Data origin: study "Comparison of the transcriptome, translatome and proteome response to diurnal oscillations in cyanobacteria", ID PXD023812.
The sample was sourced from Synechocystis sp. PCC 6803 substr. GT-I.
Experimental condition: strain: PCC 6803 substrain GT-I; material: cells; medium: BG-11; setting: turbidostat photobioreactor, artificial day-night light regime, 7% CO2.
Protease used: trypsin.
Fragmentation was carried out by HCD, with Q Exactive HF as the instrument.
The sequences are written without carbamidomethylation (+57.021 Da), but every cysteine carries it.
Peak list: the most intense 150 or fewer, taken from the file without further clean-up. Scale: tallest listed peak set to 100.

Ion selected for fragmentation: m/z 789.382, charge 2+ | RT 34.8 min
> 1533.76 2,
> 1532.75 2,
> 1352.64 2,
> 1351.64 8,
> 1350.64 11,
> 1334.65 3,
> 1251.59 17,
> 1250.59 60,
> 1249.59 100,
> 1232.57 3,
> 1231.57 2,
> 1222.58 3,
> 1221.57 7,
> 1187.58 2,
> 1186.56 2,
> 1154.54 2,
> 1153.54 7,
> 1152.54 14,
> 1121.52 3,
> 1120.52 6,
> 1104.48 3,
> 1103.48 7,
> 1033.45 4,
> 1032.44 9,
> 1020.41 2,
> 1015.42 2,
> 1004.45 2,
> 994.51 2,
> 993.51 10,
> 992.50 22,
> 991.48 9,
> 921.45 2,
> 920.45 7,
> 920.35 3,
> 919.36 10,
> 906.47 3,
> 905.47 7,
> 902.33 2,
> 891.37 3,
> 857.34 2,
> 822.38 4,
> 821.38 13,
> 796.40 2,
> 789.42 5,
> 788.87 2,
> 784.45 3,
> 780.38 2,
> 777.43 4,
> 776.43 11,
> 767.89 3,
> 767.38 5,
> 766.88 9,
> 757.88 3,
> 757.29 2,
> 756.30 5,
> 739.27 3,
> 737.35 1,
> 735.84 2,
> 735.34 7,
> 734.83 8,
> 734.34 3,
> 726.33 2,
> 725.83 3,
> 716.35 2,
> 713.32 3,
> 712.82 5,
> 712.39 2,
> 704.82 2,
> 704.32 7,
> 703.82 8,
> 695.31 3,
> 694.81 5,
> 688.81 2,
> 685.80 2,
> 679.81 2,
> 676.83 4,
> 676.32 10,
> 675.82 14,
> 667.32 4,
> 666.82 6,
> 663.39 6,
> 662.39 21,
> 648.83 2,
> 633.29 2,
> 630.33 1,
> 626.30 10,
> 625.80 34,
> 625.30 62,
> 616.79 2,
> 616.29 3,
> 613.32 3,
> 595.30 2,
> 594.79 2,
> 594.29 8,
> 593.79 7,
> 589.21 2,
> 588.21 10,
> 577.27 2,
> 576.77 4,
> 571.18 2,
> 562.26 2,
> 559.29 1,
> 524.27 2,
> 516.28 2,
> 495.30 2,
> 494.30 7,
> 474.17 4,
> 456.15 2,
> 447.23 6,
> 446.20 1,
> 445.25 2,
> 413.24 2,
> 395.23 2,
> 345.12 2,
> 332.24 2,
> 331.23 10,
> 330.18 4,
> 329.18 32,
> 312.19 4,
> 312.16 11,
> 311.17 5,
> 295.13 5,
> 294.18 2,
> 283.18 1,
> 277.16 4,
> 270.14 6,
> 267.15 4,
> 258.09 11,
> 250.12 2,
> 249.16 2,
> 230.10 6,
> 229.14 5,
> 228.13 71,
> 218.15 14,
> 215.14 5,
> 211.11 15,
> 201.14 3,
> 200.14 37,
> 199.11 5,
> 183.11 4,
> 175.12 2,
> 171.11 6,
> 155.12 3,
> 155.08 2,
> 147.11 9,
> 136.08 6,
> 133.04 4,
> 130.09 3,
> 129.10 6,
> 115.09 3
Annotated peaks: y1 +K 147.11, y2 +A 218.15, y3 +L 331.23, y4 +Y 494.30, y6 +PA 662.39, y7 +N 776.43, y8 +E 905.47, y9 +S 992.50, y10 +C 1152.54, y10(2+) 576.77, y11 +P 1249.59, y11(2+) 625.30, y12 +T 1350.64, y12(2+) 675.82, b2 +NL 228.13, b3 +T 329.18, y1-18 129.10, y1-17 130.09, y11-18 1231.57, y11-17 1232.57, y11-18(2+) 616.29, y12-18(2+) 666.82, b2-17 211.11, b3-18 311.17, b3-17 312.16, a2 200.14, p-18(2+) 780.38, int(TP-28) 171.11, int(TP) 199.11, int(LT) 215.14, int(PC-28) 230.10, int(YL-28) 249.16, int(PC) 258.09, int(YL) 277.16, int(LTP-18) 294.18, int(LTP) 312.19, int(PCS) 345.12, int(PAYL) 445.25, int(NPAY) 446.20, int(PCSE) 474.17, int(PAYLA) 516.28, int(PCSEN) 588.21, immonium C(cam) 133.04, immonium Y 136.08, a2 isotope 201.14, b2 isotope 229.14, b3 isotope 330.18, y3 isotope 332.24, y4 isotope 495.30, y10(2+) isotope 577.27, int(PCSEN) isotope 589.21, y11-18(2+) isotope 616.79, y11(2+) isotope 625.80, y11(2+) 2nd isotope 626.30, y6 isotope 663.39, y12-18(2+) isotope 667.32, y12(2+) isotope 676.32, y12(2+) 2nd isotope 676.83, y7 isotope 777.43, y8 isotope 906.47, y9 isotope 993.51, y9 2nd isotope 994.51, y10 isotope 1153.54, y10 2nd isotope 1154.54, y11 isotope 1250.59, y11 2nd isotope 1251.59, y12 isotope 1351.64, y12 2nd isotope 1352.64
Possible sequences:
* NLTPCSENPAYLAK	99%
Formula: C68H108N18O23S
Theoretical neutral mass: 1576.7555 Da
Bonds covered: 11 of 13
Protein match: Photosystem I reaction center subunit III (psaF, P29256)
Measured neutral mass: 1576.749 Da
Peptide ends: one end was not made by the enzyme
Order not fixed by the main ion series: N1-L2, P9-A10